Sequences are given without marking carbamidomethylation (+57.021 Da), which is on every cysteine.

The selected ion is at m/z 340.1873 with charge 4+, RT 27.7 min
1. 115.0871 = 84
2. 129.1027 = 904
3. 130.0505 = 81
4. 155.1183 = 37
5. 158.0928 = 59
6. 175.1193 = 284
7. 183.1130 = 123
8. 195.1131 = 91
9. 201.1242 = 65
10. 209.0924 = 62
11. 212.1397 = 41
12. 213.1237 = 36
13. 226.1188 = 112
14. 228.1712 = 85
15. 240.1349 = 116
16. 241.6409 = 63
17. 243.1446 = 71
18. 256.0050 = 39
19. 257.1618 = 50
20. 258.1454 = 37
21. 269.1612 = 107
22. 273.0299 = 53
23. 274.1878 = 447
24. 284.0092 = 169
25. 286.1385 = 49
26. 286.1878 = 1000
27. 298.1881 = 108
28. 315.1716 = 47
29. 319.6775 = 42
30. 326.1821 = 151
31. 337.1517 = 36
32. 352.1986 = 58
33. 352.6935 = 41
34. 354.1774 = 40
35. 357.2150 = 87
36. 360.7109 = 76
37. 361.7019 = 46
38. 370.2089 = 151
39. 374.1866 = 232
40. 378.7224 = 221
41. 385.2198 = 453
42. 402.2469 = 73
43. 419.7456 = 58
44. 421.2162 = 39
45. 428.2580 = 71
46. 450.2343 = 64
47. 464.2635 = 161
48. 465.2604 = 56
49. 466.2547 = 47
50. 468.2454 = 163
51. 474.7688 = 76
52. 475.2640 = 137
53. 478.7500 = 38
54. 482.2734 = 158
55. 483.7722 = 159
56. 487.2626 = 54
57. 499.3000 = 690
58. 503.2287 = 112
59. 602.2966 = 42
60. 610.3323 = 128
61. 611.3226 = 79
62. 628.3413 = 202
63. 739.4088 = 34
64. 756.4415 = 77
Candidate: KGGMEVKEPQVR (high, 99%)
PTMs: none; Theoretical neutral mass: 1356.7184 Da; Precursor error: +1.3 ppm; Matched intensity: 50%; Measured neutral mass: 1356.720 Da
Assigned peaks: y4+ = 499.3000, y3-NH3+ = 385.2198, y2+ = 274.1878, y1+ = 175.1193, b4+ = 374.1866, y6++ = 378.7224, y5+ = 628.3413, y8-H2O++ = 483.7722, y4-NH3+ = 482.2734, y6-NH3++ = 370.2089, y5-H2O+ = 610.3323, int KE-H2O = 240.1349, b3-NH3+ = 226.1188, b5+ = 503.2287, int EVK = 357.2150, int VK = 228.1712, y6+ = 756.4415, y3+ = 402.2469, b3+ = 243.1446, y7++ = 428.2580, y4-NH3++ = 241.6409, y1-NH3+ = 158.0928, y7-NH3++ = 419.7456, y2-NH3+ = 257.1618, b6+ = 602.2966, b8-H2O++ = 421.2162, b9++ = 478.7500, int KE = 258.1454, y6-NH3+ = 739.4088

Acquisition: Sampled organism(s): Homo sapiens. Spectra were acquired by HCD fragmentation.